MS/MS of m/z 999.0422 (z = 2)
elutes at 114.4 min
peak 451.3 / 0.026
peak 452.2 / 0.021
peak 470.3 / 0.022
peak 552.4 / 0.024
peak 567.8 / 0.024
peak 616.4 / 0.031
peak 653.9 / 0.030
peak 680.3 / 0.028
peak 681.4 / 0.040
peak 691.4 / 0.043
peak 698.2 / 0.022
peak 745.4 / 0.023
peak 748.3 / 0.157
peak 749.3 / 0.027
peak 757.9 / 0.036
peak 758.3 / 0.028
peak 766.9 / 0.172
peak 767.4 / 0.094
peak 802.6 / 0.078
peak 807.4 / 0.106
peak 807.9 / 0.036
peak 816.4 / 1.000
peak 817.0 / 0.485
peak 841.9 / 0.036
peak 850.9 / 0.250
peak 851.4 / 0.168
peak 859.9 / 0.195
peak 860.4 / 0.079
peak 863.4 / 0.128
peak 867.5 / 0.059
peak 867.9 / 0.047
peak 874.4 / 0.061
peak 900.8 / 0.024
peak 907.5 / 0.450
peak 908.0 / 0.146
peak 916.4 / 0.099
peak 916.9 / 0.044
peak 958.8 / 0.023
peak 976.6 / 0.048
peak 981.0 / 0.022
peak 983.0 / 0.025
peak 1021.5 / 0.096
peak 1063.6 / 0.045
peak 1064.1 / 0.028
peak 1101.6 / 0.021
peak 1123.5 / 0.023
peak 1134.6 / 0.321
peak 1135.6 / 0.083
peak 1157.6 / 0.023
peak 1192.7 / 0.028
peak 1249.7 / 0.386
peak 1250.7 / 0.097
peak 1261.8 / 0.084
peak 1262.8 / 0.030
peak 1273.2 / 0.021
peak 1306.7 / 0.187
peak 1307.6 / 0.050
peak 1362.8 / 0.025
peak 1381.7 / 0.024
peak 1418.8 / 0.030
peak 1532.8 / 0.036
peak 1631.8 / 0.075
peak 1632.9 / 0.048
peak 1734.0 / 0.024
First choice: [TMTpro]-VVIEEFLDGPEVSLF
Probability: 99%
Mass error: -1.6 ppm; Matched intensity: 31%; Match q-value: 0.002; Protein: Phosphoribosylamine--glycine ligase (purD, A0A291QBS9); Position in protein: 221-235; Species: Streptomyces formicae; Peptide ends: one end was not made by the enzyme; Order not shown by the fragments: V1-I3, P10-E11, S13-F15
Interpreted peaks:
peak 451.3 / 0.026 (?)
peak 452.2 / 0.021 (?)
peak 470.3 / 0.022 (?)
peak 552.4 / 0.024 (?)
peak 567.8 / 0.024 (?)
peak 616.4 / 0.031 (b3+)
peak 653.9 / 0.030 (?)
peak 680.3 / 0.028 (?)
peak 681.4 / 0.040 (?)
peak 691.4 / 0.043 (y6+)
peak 698.2 / 0.022 (?)
peak 745.4 / 0.023 (b4+)
peak 748.3 / 0.157 (y7+)
peak 749.3 / 0.027 (y7+ M+1)
peak 757.9 / 0.036 (?)
peak 758.3 / 0.028 (?)
peak 766.9 / 0.172 (?)
peak 767.4 / 0.094 (?)
peak 802.6 / 0.078 (?)
peak 807.4 / 0.106 (?)
peak 807.9 / 0.036 (?)
peak 816.4 / 1.000 (?)
peak 817.0 / 0.485 (?)
peak 841.9 / 0.036 (?)
peak 850.9 / 0.250 (?)
peak 851.4 / 0.168 (?)
peak 859.9 / 0.195 (?)
peak 860.4 / 0.079 (?)
peak 863.4 / 0.128 (y8+)
peak 867.5 / 0.059 (?)
peak 867.9 / 0.047 (?)
peak 874.4 / 0.061 (b5+)
peak 900.8 / 0.024 (?)
peak 907.5 / 0.450 (?)
peak 908.0 / 0.146 (?)
peak 916.4 / 0.099 (?)
peak 916.9 / 0.044 (?)
peak 958.8 / 0.023 (?)
peak 976.6 / 0.048 (y9+)
peak 981.0 / 0.022 (?)
peak 983.0 / 0.025 (?)
peak 1021.5 / 0.096 (b6+)
peak 1063.6 / 0.045 (?)
peak 1064.1 / 0.028 (?)
peak 1101.6 / 0.021 (?)
peak 1123.5 / 0.023 (y10+)
peak 1134.6 / 0.321 (b7+)
peak 1135.6 / 0.083 (b7+ M+1)
peak 1157.6 / 0.023 (?)
peak 1192.7 / 0.028 (?)
peak 1249.7 / 0.386 (b8+)
peak 1250.7 / 0.097 (b8+ M+1)
peak 1261.8 / 0.084 (?)
peak 1262.8 / 0.030 (?)
peak 1273.2 / 0.021 (?)
peak 1306.7 / 0.187 (b9+)
peak 1307.6 / 0.050 (b9+ M+1)
peak 1362.8 / 0.025 (?)
peak 1381.7 / 0.024 (y12+)
peak 1418.8 / 0.030 (?)
peak 1532.8 / 0.036 (b11+)
peak 1631.8 / 0.075 (b12+)
peak 1632.9 / 0.048 (b12+ M+1)
peak 1734.0 / 0.024 (?)

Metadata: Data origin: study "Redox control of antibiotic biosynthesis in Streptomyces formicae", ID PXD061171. Sampled organism(s): Streptomyces formicae. The proteins underwent trypsin digestion. Instrument: Orbitrap Eclipse, CID. MS2 resolution: low (0.5 m/z tolerance).